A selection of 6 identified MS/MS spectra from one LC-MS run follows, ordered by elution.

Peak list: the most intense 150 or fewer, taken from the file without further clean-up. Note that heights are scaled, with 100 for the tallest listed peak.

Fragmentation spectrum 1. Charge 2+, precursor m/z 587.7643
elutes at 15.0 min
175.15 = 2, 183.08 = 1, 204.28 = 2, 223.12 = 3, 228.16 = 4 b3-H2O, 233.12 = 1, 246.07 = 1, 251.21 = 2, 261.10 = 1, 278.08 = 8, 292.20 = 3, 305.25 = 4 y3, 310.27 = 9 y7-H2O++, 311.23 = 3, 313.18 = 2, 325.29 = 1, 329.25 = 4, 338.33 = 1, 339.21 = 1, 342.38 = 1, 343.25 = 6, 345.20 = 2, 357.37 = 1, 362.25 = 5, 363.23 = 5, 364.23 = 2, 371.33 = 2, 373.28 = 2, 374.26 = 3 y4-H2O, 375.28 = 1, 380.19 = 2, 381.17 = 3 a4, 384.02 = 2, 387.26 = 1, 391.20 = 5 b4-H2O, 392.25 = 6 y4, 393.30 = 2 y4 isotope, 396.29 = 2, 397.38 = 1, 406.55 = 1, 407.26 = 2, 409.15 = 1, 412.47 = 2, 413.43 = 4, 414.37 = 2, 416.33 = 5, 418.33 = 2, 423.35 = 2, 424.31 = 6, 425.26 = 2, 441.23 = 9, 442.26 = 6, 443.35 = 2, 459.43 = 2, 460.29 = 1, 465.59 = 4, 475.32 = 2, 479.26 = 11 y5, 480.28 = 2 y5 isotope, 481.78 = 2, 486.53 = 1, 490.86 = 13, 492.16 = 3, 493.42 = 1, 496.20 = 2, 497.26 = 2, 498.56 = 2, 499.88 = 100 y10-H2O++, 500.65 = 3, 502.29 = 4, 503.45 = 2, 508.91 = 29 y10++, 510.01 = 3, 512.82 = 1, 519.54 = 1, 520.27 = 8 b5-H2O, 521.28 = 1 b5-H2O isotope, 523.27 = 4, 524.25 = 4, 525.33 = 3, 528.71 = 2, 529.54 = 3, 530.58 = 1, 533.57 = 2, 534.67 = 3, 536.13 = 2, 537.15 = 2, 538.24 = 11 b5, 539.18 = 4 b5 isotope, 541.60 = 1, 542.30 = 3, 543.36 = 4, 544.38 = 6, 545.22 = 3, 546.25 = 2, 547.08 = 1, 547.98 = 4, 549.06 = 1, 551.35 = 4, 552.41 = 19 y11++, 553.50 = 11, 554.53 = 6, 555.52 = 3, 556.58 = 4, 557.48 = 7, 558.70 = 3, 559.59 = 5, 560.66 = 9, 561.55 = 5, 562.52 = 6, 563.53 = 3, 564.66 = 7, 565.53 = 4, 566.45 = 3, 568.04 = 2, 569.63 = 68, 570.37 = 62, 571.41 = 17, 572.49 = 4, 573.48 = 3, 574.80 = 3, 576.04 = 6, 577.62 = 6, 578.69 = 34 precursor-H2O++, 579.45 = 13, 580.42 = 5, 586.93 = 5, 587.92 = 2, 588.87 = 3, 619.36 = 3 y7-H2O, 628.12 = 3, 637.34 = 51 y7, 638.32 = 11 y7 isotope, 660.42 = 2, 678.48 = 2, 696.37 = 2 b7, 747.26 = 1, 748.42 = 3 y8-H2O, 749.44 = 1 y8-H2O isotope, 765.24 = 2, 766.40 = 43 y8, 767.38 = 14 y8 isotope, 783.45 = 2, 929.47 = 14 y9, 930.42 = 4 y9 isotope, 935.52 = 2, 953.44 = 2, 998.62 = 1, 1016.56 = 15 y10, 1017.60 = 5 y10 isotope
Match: ASSYEGTSSTGK - very high, 99%

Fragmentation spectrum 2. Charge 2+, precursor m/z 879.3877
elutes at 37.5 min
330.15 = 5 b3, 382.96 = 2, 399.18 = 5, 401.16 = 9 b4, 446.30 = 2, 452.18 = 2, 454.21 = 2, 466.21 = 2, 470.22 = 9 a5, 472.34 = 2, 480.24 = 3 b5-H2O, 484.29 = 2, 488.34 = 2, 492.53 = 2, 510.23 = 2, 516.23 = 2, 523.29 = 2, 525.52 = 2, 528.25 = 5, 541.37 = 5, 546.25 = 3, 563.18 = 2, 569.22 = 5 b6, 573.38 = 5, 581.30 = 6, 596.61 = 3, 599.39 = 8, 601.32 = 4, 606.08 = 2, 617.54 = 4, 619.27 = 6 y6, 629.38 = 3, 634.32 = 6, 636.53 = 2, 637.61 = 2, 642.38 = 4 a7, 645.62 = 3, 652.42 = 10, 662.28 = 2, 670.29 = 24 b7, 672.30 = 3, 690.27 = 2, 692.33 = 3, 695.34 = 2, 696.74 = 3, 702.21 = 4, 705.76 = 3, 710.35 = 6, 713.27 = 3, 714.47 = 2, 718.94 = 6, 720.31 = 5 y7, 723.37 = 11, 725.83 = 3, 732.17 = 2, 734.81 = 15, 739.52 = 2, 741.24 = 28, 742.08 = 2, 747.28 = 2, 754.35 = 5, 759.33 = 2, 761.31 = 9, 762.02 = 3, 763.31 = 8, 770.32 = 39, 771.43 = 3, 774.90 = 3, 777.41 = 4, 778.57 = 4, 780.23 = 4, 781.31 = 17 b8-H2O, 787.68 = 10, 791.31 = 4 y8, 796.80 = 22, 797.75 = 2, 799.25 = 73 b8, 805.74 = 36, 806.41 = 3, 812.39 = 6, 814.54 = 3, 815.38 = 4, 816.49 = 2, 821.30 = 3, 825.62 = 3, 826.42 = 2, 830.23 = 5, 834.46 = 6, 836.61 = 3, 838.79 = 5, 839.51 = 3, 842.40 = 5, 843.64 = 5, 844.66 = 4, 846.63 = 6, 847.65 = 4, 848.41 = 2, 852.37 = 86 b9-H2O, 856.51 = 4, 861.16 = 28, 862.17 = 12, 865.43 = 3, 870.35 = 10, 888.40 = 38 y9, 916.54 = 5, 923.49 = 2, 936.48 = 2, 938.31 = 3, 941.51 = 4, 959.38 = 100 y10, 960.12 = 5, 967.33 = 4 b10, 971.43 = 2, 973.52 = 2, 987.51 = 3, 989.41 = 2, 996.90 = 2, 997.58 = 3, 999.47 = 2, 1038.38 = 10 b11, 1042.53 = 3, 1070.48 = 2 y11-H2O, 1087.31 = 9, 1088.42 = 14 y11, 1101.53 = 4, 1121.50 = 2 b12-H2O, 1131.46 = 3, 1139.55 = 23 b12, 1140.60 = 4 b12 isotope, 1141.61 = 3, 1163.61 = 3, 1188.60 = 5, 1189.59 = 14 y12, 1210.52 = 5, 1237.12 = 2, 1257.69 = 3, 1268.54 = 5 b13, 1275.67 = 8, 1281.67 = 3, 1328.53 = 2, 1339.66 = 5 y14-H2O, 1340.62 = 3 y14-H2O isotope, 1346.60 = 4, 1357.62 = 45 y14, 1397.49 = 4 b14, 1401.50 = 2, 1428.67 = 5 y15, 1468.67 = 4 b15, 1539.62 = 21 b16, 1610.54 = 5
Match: AEEAPATEAPATEEAAAE - very high, 99%

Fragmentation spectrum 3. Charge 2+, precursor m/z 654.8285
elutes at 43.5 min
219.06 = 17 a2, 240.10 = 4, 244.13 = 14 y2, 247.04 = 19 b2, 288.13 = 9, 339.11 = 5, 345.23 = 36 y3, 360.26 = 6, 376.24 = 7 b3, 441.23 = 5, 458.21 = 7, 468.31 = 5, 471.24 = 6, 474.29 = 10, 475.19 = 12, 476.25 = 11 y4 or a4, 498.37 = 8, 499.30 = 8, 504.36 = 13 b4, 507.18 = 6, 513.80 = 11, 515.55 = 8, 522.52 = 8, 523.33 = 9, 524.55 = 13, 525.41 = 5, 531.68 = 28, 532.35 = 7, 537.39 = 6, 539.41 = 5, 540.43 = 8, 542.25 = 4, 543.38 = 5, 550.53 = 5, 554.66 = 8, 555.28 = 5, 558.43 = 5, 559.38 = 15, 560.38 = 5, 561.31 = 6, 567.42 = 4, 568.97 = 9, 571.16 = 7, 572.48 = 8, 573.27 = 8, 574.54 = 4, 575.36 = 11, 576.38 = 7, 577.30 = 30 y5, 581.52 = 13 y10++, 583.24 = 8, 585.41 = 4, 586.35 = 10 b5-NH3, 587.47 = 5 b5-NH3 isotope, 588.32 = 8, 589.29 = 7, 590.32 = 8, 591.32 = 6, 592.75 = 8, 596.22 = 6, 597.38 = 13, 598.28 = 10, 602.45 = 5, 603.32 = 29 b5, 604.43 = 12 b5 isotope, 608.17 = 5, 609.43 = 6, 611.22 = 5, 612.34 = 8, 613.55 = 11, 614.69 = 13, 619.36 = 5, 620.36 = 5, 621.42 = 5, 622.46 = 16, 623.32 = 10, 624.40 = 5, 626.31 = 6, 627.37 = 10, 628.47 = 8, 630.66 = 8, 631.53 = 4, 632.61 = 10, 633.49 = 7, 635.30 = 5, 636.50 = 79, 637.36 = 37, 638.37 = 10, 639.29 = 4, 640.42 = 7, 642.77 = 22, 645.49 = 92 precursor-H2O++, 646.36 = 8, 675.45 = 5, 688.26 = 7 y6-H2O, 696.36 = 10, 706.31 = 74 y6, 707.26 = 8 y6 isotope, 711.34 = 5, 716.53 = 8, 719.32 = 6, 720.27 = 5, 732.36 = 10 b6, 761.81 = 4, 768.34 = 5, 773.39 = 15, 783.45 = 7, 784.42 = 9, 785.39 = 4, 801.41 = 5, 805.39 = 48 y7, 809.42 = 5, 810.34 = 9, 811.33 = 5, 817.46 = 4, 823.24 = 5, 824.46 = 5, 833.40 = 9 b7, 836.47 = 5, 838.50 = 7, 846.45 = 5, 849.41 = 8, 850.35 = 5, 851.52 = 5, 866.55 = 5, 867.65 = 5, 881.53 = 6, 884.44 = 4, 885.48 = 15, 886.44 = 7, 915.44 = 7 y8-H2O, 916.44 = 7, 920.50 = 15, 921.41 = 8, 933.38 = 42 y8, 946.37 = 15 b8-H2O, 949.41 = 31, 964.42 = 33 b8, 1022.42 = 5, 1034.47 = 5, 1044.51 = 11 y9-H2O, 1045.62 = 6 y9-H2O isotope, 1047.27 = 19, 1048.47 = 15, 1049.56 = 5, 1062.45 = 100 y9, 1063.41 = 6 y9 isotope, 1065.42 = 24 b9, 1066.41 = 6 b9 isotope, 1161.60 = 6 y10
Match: FVEQVETMTPK - very high, 99%

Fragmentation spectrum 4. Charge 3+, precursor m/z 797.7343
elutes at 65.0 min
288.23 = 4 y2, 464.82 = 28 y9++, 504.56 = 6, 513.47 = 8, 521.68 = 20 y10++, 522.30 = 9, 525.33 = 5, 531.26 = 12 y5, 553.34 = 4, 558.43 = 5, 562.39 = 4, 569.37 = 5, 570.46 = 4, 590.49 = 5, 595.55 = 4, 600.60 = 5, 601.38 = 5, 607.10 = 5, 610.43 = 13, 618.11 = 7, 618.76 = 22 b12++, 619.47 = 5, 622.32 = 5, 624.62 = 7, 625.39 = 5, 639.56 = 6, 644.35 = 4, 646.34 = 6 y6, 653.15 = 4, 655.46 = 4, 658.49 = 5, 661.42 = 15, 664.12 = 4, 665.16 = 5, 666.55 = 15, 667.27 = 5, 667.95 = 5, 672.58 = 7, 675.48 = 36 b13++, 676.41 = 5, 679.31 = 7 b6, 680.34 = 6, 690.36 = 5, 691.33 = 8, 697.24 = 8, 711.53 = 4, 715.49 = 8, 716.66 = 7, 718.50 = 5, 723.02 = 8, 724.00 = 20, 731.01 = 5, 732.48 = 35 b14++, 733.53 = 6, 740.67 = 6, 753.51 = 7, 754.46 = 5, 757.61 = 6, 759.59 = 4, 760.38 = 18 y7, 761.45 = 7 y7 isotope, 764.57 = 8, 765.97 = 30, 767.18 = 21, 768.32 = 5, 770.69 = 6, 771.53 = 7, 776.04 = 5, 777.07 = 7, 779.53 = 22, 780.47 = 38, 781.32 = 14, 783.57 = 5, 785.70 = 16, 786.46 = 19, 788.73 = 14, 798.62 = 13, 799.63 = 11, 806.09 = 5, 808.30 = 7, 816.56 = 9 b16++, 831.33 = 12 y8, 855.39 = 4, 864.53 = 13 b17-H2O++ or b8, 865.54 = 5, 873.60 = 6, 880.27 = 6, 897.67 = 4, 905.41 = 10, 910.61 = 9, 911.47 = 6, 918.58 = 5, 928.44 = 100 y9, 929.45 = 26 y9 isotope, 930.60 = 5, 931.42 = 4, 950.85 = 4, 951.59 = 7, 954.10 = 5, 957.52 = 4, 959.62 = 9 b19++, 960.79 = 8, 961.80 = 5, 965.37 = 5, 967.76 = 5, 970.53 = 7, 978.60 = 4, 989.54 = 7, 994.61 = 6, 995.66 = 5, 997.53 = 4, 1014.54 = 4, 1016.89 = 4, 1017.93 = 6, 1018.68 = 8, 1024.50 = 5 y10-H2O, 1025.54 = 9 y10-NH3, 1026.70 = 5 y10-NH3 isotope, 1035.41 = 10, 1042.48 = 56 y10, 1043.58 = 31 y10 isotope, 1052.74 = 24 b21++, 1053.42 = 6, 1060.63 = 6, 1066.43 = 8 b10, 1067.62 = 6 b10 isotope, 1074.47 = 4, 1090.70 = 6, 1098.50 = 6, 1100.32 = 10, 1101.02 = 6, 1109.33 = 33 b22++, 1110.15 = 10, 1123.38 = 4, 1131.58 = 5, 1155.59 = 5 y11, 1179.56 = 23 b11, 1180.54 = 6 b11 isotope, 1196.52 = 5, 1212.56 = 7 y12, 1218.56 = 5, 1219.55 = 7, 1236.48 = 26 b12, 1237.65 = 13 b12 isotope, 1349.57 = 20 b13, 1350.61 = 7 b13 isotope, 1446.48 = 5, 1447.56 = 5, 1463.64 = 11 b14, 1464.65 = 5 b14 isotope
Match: DIEHAINASDLGINPANDGSVIR - very high, 99%

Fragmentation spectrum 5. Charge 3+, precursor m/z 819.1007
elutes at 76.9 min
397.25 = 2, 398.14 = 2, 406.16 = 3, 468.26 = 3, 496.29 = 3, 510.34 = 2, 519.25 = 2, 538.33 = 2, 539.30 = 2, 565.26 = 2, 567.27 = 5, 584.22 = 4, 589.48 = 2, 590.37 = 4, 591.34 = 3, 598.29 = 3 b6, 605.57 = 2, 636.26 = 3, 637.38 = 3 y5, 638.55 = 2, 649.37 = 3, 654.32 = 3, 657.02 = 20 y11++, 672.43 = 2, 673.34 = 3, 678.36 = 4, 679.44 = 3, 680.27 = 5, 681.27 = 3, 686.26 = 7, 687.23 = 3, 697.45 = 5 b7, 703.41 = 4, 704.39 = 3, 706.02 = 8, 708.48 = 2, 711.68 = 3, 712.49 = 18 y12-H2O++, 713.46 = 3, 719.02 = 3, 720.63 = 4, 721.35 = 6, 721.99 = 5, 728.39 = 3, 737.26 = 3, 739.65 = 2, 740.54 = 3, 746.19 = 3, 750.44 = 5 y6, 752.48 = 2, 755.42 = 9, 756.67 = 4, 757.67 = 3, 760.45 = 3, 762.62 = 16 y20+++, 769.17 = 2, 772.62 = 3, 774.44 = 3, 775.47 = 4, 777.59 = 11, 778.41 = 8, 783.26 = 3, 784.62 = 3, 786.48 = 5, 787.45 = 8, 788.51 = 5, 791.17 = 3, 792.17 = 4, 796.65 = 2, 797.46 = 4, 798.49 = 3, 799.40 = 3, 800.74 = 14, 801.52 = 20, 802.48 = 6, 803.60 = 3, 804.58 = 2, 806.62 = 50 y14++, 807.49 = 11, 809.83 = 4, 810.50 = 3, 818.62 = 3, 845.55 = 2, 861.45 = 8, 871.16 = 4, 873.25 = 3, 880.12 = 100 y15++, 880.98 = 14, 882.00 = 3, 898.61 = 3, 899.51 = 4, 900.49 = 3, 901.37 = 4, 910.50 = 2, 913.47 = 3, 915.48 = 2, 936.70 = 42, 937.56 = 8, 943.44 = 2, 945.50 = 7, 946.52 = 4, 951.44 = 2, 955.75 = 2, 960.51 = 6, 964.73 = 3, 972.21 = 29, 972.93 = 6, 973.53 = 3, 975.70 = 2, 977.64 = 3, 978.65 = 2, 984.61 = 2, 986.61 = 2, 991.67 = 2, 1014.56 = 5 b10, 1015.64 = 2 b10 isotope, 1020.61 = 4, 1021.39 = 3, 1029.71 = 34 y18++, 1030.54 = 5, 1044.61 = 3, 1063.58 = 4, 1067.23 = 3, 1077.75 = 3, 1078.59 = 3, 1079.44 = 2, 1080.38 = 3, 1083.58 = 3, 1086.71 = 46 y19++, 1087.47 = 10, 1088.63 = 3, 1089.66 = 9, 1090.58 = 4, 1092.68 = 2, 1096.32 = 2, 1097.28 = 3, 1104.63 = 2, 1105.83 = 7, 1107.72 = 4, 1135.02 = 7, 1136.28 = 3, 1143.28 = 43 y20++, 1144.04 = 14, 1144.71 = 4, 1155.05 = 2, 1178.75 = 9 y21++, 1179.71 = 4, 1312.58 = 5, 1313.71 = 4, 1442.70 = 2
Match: VALNEAVFGIEPNDHVLYLDVK - very high, 99%

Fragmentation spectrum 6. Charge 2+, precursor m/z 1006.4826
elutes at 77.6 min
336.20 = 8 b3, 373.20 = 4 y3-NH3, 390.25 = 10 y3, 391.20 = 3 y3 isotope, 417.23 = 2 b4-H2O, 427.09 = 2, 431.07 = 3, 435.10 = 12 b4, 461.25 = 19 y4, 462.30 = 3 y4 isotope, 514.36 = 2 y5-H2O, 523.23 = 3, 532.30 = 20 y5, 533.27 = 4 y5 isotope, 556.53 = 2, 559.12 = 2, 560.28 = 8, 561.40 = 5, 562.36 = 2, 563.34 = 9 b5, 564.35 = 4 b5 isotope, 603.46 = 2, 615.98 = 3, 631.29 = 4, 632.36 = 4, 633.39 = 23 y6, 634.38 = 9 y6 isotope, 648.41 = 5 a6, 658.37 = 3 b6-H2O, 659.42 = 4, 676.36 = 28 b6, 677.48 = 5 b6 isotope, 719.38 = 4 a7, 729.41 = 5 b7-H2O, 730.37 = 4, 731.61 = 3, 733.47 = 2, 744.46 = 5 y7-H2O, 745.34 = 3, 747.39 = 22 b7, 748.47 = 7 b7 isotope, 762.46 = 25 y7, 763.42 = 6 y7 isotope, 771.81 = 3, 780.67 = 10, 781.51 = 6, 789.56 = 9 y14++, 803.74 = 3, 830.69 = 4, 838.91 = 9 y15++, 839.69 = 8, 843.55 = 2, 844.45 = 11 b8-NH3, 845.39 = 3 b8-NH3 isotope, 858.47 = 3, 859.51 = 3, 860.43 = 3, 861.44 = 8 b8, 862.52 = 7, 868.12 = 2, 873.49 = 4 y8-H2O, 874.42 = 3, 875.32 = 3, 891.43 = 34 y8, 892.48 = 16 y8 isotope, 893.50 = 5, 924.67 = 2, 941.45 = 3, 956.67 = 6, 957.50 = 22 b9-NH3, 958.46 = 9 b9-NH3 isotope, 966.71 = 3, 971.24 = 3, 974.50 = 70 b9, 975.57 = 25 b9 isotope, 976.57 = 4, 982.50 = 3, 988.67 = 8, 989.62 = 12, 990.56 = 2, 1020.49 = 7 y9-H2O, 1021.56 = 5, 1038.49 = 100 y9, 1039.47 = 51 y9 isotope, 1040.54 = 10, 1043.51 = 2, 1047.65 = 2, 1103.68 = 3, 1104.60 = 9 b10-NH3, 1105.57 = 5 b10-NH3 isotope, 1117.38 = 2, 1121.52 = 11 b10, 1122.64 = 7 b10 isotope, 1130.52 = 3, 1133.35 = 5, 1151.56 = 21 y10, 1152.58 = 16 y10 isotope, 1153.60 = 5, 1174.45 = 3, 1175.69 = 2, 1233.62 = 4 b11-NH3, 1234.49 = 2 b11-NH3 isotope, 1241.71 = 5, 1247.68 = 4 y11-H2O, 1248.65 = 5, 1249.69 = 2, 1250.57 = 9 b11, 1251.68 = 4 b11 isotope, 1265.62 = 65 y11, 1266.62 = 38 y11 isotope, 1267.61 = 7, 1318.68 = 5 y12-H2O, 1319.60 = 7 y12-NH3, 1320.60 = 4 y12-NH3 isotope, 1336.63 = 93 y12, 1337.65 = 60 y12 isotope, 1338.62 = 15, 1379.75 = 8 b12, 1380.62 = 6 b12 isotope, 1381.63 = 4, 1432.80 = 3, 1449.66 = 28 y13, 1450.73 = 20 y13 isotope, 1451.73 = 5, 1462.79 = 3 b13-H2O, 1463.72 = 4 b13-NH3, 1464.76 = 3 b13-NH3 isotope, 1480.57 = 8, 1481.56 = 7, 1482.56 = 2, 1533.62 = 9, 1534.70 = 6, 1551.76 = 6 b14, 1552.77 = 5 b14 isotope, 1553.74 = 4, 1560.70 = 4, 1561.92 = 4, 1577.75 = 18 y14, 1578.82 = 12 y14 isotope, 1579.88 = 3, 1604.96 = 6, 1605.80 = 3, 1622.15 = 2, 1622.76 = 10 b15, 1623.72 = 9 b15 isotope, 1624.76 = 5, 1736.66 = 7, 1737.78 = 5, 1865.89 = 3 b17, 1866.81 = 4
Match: DGYVQIANIFEETAANEK - very high, 99%

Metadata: Digestion enzyme: trypsin. Precursors were fragmented using CID; instrument: LTQ Orbitrap Velos. The fragment scans are low resolution (about ±0.5 m/z).